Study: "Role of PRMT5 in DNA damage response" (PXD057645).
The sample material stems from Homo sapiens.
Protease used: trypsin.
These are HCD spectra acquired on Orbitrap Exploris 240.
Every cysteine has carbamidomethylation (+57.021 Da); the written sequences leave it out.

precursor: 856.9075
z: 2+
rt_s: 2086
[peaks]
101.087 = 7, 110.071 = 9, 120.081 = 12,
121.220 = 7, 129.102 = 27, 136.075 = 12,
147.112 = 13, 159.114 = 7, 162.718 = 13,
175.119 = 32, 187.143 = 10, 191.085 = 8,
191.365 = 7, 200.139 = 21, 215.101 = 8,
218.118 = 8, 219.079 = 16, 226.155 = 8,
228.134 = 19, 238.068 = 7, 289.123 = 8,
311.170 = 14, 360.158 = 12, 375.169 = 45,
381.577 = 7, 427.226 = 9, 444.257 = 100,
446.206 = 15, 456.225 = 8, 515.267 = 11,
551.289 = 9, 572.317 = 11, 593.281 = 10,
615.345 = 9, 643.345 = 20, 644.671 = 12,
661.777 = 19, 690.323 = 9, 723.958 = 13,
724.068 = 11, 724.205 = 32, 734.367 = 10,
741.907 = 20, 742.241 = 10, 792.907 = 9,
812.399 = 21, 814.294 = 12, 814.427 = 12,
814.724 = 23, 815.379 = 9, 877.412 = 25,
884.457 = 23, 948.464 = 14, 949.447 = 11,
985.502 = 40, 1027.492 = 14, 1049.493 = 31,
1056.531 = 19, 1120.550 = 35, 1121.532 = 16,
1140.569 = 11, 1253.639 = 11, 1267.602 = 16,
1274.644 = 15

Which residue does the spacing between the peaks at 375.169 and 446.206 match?
gap=71.037; residue=alanine (A); residue mass=71.037

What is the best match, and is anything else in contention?
NLM(+15.99)AFATASM(+15.99)AQPATR
ID confidence: almost certain, 99%

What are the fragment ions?
444.257 (y4+); 375.169 (b3+); 985.502 (y10-CH4SO+); 1120.550 (y11+); 175.119 (y1+); 1049.493 (y10+); 877.412 (y8+); 884.457 (y9-CH4SO+); 200.139 (a2+); 643.345 (y6+); 228.134 (b2+); 1267.602 (y12+); 1274.644 (y13-CH4SO+); 446.206 (b4+); 948.464 (y9+); 311.170 (b3-CH4SO+); 120.081 (immonium F); 572.317 (y5+); 593.281 (b5+); 427.226 (y4-NH3+)

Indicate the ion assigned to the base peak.
At m/z 444.257: y4+, corresponding to the last 4 residues (PATR), charge 1+.

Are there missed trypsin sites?
There are none.

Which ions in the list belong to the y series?
y1, y4, y5, y6, y8, y9, y10, y11 and y12.